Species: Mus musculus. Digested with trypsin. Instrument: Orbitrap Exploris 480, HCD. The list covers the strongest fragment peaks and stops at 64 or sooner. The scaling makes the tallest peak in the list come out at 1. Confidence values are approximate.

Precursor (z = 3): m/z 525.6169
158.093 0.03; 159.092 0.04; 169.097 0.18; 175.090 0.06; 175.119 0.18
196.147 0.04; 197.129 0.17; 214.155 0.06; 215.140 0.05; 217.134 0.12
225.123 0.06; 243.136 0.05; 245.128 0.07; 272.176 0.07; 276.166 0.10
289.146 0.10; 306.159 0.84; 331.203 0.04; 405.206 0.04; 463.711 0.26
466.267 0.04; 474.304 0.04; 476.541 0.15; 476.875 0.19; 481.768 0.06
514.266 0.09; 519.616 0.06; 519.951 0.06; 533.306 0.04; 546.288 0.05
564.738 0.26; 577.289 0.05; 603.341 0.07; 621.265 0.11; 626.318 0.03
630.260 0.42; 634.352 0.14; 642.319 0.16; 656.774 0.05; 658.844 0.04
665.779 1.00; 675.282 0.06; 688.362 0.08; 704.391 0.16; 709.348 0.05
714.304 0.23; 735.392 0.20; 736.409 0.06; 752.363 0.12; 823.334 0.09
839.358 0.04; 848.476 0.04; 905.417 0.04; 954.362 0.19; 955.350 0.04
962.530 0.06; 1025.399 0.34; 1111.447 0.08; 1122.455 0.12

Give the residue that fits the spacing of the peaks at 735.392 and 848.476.
The residue matching the gap of 113.084 is leucine or isoleucine (L/I), residue mass 113.084.

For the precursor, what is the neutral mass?
Evaluating 3 × (m/z − 1.00728) gives 1573.829 Da.

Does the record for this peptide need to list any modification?
No, there is none to report.

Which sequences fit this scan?
QLELENLTTKETR
Assignment confidence: firm

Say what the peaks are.
175.119 y1; 276.166 y2; 405.206 y3; 533.306 y4; 634.352 y5; 735.392 y6; 848.476 y7; 962.530 y8; 481.768 y8²⁺; 546.288 y9²⁺; 158.093 y1-NH3; 658.844 y11-NH3²⁺; 225.123 b2-NH3; 466.267 b4-H2O; 709.348 b6-H2O; 214.155 a2; 519.616 p-H2O³⁺; 519.951 p-NH3³⁺

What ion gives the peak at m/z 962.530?
mz=962.530; ion=y8; description=the last 8 residues (NLTTKETR), charge 1+

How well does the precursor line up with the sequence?
m/z (calc) = 525.6177; error = -1.4 ppm.

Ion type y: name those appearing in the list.
y1, y2, y3, y4, y5, y6, y7, y8 and y9.